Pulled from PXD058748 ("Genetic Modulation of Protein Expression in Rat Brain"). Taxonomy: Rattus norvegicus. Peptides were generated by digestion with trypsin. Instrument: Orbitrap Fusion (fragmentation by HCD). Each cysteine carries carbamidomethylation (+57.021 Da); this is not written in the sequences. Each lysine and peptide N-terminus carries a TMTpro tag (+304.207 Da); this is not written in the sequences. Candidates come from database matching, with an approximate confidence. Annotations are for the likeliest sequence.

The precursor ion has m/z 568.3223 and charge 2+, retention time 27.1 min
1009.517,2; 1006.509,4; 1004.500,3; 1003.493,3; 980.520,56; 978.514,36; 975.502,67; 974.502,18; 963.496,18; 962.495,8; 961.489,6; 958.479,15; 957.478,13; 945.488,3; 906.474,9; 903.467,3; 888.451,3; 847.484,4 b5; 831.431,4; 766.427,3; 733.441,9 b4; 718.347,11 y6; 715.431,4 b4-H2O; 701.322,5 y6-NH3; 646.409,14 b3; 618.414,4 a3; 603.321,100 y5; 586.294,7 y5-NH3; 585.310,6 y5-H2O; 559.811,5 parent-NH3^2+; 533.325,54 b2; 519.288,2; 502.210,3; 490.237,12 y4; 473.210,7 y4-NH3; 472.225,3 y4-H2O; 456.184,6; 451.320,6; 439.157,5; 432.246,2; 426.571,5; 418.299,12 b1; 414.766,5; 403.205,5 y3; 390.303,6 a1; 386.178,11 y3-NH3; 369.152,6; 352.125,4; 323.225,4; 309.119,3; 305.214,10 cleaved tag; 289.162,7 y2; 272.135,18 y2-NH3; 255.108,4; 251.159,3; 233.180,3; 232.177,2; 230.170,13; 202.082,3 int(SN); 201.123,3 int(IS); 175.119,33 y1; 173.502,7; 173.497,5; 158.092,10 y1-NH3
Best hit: LDISNNR [weak, 40%] or IDLSNNR [weak, 40%] or LDLSNNR [very weak, 5%] or IDISNNR [very weak, 5%]
These differ only by I and L, which have the same mass.
Measured neutral mass: 1134.630 Da